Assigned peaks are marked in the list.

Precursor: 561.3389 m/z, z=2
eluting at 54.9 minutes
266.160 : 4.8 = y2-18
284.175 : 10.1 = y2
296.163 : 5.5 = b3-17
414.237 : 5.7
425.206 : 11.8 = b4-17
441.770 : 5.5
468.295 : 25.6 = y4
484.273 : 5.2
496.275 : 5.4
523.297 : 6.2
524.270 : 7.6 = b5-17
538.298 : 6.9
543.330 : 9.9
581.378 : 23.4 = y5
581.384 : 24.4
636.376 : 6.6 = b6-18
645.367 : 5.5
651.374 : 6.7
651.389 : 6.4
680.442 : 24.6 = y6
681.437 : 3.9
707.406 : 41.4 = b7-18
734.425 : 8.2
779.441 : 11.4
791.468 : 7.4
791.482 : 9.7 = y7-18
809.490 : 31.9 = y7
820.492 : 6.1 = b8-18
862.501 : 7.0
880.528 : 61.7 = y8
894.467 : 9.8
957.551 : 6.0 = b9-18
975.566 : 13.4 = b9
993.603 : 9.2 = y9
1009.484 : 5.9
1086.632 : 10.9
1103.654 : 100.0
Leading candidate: QLAEVLALHK (near certain)
Modified residues: none
Precursor error: +2.5 ppm
Explained intensity: 54%
Cleavages seen: 8 of 9
Another precursor seems to contribute: LDDAGLYLSR, charge 2, m/z 561.80; its peaks: 538.298 y4; 651.389 y5; 779.441 y7; 894.467 y8

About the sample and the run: Proteolysis: trypsin. Instrument | timsTOF HT.